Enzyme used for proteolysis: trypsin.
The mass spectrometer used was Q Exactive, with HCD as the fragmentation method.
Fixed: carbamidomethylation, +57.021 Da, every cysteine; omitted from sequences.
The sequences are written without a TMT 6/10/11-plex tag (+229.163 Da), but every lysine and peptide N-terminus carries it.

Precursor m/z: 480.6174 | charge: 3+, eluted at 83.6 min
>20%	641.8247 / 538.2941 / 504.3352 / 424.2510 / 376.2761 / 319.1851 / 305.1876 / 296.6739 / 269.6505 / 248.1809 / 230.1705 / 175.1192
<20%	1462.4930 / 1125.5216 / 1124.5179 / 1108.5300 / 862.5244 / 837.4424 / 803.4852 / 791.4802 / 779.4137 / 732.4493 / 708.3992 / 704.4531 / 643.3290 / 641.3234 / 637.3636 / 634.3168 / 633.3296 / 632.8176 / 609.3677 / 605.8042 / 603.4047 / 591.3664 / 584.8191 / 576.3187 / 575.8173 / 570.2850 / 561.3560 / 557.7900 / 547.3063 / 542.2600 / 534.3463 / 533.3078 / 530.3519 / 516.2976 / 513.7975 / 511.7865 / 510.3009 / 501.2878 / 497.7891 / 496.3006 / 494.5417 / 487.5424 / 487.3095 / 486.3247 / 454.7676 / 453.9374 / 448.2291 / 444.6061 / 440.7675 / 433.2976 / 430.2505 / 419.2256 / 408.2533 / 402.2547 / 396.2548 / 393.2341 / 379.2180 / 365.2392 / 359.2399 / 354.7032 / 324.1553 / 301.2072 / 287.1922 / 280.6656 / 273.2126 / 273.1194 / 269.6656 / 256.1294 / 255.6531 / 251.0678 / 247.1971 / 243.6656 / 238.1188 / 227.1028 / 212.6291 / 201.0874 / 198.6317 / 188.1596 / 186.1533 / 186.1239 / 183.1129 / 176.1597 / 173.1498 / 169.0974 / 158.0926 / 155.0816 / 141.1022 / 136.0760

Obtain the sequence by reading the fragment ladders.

Neutral mass 1438.830 Da (precursor m/z 480.6174, 3+).

y series from the C-terminal end, starting value H2O + H+ (19.018):
y1 376.2761: +357.2583 = K(+229.16)
y2 504.3352: +128.0591 = Q
y3 603.4047: +99.0695 = V
y4 732.4493: +129.0446 = E
y5 803.4852: +71.0359 = A
MH+ - last y ion: 636.35 = a gap of unknown composition

The b series goes from the N-terminus, and its starting value is a proton (1.007):
b1 287.1922: +286.1849 = G with the terminal +229.16
b2 424.2510: +137.0588 = H
b3 538.2941: +114.0431 = N
b4 637.3636: +99.0695 = V
b5 708.3992: +71.0356 = A
b6 837.4424: +129.0432 = E
MH+ less water exceeds the last b ion by 584.38, corresponding to a gap of unknown composition

Match: GHNVAEVQK, calculated mass 1438.830 Da.

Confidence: 99%
Assignments:
201.0874: internal AE
212.6291: b(2)++
230.1705: intact tag
269.6505: b(3)++
287.1922: b(1)
319.1851: b(4)++
354.7032: b(5)++
376.2761: y(1)
396.2548: a(2)
419.2256: b(6)++
424.2510: b(2)
486.3247: y(2)-H2O
487.3095: y(2)-NH3
504.3352: y(2)
510.3009: a(3)
538.2941: b(3)
603.4047: y(3)
609.3677: a(4)
637.3636: b(4)
708.3992: b(5)
732.4493: y(4)
803.4852: y(5)
837.4424: b(6)